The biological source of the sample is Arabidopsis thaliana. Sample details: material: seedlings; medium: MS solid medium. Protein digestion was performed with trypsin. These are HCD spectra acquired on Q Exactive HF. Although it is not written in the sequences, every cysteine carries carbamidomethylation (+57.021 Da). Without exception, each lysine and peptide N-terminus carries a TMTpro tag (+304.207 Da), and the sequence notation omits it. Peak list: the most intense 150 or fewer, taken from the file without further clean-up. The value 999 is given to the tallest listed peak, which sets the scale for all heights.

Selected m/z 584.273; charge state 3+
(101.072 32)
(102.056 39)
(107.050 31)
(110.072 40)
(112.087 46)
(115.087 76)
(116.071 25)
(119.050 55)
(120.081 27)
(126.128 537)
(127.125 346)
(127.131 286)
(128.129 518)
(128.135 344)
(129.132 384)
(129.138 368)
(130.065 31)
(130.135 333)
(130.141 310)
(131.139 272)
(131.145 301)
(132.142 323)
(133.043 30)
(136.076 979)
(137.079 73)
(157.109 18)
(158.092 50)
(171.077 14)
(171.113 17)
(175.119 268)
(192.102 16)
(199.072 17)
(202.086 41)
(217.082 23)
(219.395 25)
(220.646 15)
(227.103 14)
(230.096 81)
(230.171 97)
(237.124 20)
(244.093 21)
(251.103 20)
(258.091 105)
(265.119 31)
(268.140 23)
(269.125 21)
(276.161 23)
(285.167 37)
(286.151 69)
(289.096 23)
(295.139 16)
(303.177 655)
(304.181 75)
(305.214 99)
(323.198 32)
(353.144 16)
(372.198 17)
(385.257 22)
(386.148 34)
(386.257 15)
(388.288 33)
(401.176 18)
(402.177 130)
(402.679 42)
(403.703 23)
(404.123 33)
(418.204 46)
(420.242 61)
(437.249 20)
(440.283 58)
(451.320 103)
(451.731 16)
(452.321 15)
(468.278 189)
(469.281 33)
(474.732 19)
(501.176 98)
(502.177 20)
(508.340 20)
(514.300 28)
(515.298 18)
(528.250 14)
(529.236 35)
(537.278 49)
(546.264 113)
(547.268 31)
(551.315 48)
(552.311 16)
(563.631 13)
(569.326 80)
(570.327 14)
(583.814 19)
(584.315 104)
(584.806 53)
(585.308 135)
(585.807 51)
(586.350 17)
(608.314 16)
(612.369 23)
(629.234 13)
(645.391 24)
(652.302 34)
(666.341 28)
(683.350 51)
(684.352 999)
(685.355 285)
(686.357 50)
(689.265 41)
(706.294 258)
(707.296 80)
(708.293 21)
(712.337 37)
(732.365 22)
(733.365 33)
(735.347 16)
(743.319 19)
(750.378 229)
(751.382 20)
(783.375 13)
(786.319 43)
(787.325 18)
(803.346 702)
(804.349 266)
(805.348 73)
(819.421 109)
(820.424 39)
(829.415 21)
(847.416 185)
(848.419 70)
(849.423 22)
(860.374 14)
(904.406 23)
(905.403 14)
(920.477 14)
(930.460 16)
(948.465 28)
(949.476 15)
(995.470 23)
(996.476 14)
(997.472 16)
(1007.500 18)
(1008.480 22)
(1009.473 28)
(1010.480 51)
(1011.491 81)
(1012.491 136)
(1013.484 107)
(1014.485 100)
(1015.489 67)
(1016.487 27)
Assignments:
ion	m/z
b3	684.352
imm Y	136.076
y6	803.346
y2	303.177
reporter ion	126.128
reporter ion	128.129
reporter ion	129.132
reporter ion	129.138
reporter ion	127.125
reporter ion	128.135
reporter ion	130.135
reporter ion	132.142
reporter ion	130.141
reporter ion	131.145
reporter ion	127.131
b3 iso1	685.355
reporter ion	131.139
y1	175.119
y6 iso1	804.349
y5	706.294
b1	468.278
b4	847.416
y6^2+	402.177
y4	546.264
a4	819.421
internal PC	258.091
tag ion	305.214
internal PCQD	501.176
internal PC-CO	230.096
b2	569.326
y5 iso1	707.296
y2 iso1	304.181
imm Y iso1	137.079
y6 iso2	805.348
b4 iso1	848.419
y2-NH3	286.151
a1	440.283
b3 iso2	686.357
y1-NH3	158.092
b2-H2O	551.315
imm R-NH3	112.087
y3	418.204
y6-NH3	786.319
y6^2+ iso1	402.679
y5-NH3	689.265
a4 iso1	820.424
y2-H2O	285.167
y4-NH3	529.236
internal PCQ	386.148
internal CQD	404.123
b1 iso1	469.281
imm Q	101.072
y4-NH3^2+	265.119
y4 iso1	547.268
imm C(cam)	133.043
b3-H2O	666.341
b5	948.465
internal CQ	289.096
internal TD	217.082
b4 iso2	849.423
y5 iso2	708.293
internal QD	244.093
internal PCQD iso1	502.177
y1-H2O	157.109
y3-NH3	401.176
y6-NH3 iso1	787.325
internal TD-H2O	199.072
b5-H2O	930.460
b5 iso1	949.476
y4-H2O	528.250
b2 iso1	570.327
internal PCQDQ	629.234
Sequence: YTDYTPCQDQR
How sure: 99%
Lower-ranked matches: none
Monoisotopic mass: 1749.7953 Da
Matched intensity: 80%
Bond coverage: 10 of 10
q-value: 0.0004
Source protein: Probable methyltransferase PMT2 (At1g26850, B9DFI7)
Residues: 93-103
Species: Arabidopsis thaliana
Order taken from the database: none